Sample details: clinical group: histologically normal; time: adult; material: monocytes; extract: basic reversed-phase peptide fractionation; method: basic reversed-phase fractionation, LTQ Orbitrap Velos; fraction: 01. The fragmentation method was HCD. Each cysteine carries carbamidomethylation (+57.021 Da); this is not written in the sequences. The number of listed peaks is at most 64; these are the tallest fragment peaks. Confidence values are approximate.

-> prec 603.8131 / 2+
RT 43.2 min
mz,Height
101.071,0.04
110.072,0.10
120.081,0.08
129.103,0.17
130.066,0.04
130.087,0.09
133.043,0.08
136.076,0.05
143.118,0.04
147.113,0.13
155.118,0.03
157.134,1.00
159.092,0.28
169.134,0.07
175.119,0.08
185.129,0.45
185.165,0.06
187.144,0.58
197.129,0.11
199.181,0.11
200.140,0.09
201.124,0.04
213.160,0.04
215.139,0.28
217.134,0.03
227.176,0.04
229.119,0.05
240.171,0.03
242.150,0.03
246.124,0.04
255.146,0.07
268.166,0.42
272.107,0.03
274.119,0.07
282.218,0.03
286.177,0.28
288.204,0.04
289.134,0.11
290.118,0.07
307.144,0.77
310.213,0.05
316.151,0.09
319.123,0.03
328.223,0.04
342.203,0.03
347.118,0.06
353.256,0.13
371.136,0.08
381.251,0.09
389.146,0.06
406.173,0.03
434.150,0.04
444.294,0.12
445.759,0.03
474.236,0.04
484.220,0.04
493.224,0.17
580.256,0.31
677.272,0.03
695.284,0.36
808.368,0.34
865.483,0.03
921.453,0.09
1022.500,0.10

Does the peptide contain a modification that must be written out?
No modifications to list.

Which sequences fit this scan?
ALTLIDSWCK (very high)

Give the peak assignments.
{"a2": 157.134, "y2": 307.144, "internal LT-CO": 187.144, "b2": 185.129, "b3-H2O": 268.166, "y5": 695.284, "y6": 808.368, "y4": 580.256, "b3": 286.177, "internal LT": 215.139, "W immonium": 159.092, "y1-H2O": 129.103, "y3": 493.224, "y1": 147.113, "internal LI-CO": 199.181, "internal LT-H2O": 197.129, "y2-H2O": 289.134, "y8": 1022.500, "y7": 921.453, "y1-NH3": 130.087, "internal IDS": 316.151, "b4-H2O": 381.251, "C(cam) immonium": 133.043, "internal DSW-H2O": 371.136, "internal SW": 274.119, "y2-NH3": 290.118, "internal WC": 347.118, "internal DSW": 389.146, "internal LTL-H2O": 310.213, "internal ID": 229.119, "internal SWC": 434.150, "internal LI": 227.176, "internal LTL": 328.223, "internal SW-CO": 246.124, "internal ID-CO": 201.124, "internal LID": 342.203, "internal WC-CO": 319.123, "y5-H2O": 677.272}

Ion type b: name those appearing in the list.
b2 and b3.